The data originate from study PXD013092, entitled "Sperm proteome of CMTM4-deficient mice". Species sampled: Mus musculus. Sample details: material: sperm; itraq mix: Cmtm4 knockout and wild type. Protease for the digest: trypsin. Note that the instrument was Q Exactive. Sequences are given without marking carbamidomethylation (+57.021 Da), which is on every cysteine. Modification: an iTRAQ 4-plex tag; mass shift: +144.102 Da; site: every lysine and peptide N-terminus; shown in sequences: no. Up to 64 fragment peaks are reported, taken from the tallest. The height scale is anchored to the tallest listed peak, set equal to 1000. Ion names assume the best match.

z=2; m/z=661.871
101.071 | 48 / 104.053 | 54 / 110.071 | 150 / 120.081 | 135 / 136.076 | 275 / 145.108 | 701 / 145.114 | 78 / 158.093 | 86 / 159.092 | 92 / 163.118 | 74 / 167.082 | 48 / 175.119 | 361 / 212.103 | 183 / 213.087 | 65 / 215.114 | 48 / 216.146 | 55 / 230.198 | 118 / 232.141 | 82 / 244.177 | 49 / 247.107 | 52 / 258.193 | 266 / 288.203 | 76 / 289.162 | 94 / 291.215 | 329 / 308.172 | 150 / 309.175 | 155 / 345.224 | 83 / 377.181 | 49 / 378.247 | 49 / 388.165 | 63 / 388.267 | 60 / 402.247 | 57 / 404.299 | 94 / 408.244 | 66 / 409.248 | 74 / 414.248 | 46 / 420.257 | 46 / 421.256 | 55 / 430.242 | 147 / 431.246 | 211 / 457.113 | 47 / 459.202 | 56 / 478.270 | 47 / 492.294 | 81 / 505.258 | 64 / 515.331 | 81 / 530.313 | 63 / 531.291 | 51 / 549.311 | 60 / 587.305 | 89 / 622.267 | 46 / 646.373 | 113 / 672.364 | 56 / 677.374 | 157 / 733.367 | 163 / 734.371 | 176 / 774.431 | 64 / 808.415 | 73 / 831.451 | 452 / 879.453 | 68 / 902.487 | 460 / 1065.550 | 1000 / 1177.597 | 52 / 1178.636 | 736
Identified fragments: imm Q 101.071, imm M 104.053, imm Y 136.076, intact tag 145.108, y1-NH3 158.093, y1 175.119, y2-NH3 215.114, a1 230.198, y2 232.141, b1 258.193, y3 345.224, internal AGQM 388.165, b2 421.256, b3 492.294, y5 515.331, b4 549.311, y6 646.373, b5 677.374, y7 774.431, b6 808.415, y8 831.451, b7 879.453, y9 902.487, y10 1065.550
Likeliest peptide: IYAGQMAVLGR (near certain, 99%)
PTMs: only the fixed ones
Formula: C56[13C]3H99N16[15N]O15S
Calculated mass: 1321.7298 Da
Explained intensity: 53%
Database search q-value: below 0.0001
Source protein: NADPH-dependent 3-demethoxyubiquinone 3-hydroxylase, mitochondrial (Coq7, P97478)